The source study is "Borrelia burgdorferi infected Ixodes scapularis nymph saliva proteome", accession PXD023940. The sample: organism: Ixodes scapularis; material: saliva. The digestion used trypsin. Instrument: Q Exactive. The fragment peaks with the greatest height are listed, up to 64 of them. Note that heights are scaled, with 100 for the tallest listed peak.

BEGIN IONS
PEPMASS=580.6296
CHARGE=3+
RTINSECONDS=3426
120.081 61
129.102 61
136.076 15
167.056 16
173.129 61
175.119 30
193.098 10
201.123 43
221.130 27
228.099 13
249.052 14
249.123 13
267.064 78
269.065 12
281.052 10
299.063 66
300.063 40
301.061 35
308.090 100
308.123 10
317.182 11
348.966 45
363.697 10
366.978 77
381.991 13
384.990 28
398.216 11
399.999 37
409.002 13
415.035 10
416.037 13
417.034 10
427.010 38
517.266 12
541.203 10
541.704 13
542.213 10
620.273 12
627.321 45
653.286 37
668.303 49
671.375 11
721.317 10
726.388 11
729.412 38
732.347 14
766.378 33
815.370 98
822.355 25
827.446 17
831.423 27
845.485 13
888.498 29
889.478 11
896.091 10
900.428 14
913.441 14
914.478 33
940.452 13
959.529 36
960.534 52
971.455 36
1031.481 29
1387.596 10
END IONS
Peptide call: TAHDVELFTVTQHNK [very likely, 90%]
Elemental formula: C76H118N22O25
Monoisotopic mass: 1738.8638 Da
Error: +1.8 ppm
Explained intensity: 17%
Bonds covered: 6 of 14
Protein match: Putative vitellogenin-2 (A0A4D5RGL4)
Position in protein: 1448-1462
Measured neutral mass: 1738.867 Da
Termini: one end was not made by the enzyme
Residues whose order the peaks leave open: T1-E6, T11-Q12, H13-K15
Fragment matches: immonium F = 120.08 | y1-H2O = 129.10 | y6(2+) = 363.70 | y3 = 398.22 | y5 = 627.32 | b6 = 653.29 | y6 = 726.39 | b7 = 766.38 | y7 = 827.45 | b8 = 913.44